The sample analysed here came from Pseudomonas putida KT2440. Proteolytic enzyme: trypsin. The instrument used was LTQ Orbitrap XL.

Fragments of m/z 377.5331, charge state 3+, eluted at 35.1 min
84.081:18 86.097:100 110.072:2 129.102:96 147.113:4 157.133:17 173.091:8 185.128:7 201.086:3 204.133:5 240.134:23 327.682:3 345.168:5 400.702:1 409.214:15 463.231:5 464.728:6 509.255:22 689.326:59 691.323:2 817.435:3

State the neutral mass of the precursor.
The value is 1129.577 Da, the product of (m/z − 1.00728) and 3.

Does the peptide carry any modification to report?
No, there is none to report.

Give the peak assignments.
| m/z | ion |
|---|---|
| 147.113 | y1 +K |
| 204.133 | y2 +G |
| 463.231 | y4 +MQ |
| 689.326 | y6 +PE |
| 345.168 | y6++ |
| 409.214 | y7++ +K |
| 509.255 | y9++ +AE |
| 185.128 | b2 +LA |
| 129.102 | y1-H2O |
| 400.702 | y7-NH3++ |
| 464.728 | y8-H2O++ |
| 157.133 | a2 |
| 173.091 | AE-CO internal |
| 201.086 | AE internal |
| 84.081 | immonium K-NH3 |
| 86.097 | immonium L/I |

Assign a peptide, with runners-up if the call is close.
{"LAEKPEMQGK": "high, 99%"}

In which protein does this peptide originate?
Cysteine synthase (cysK, Q88E95), residues 285 to 294.

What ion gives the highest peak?
The identity of the m/z 86.097 peak is immonium L/I: the immonium ion of leucine or isoleucine.

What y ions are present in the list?
y1, y2, y4, y6, y7 and y9.